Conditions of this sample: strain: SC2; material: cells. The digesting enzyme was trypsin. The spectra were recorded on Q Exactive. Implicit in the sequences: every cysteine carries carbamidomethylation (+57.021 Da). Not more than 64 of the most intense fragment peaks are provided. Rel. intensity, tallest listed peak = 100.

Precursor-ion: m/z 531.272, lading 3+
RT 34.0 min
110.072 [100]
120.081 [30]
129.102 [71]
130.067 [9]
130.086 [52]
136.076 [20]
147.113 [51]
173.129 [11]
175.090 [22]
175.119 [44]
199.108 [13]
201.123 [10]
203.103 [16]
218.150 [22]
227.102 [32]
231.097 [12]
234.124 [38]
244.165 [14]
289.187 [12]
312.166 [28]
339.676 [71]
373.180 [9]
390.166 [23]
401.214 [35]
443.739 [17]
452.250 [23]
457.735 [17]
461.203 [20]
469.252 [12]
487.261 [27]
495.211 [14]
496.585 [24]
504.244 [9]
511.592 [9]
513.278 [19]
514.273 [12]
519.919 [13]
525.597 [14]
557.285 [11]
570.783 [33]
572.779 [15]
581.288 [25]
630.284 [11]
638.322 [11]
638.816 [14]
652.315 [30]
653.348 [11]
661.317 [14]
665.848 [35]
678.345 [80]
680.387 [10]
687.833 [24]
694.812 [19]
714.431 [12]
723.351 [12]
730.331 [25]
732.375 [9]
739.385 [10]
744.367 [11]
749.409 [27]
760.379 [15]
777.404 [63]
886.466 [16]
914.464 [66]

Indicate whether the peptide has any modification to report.
Modifications to report: none.

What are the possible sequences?
NFYRPVHPEYAAK (99%)

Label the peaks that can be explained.
immonium H at 110.072, immonium F at 120.081, y1-H2O at 129.102, y1-NH3 at 130.086, immonium Y at 136.076, y1 at 147.113, PE-CO internal at 199.108, y2-NH3 at 201.123, y2 at 218.150, PE internal at 227.102, a2 at 234.124, y3 at 289.187, PEY internal at 390.166, y4 at 452.250, b7(2+) at 457.735, PEYA internal at 461.203, prec-NH3(3+) at 525.597, b9(2+) at 570.783, b4 at 581.288, b10(2+) at 652.315, y11(2+) at 665.848, b11(2+) at 687.833, b12(2+) at 723.351, y12(2+) at 739.385, a6 at 749.409, b6-NH3 at 760.379, b6 at 777.404, a7 at 886.466, b7 at 914.464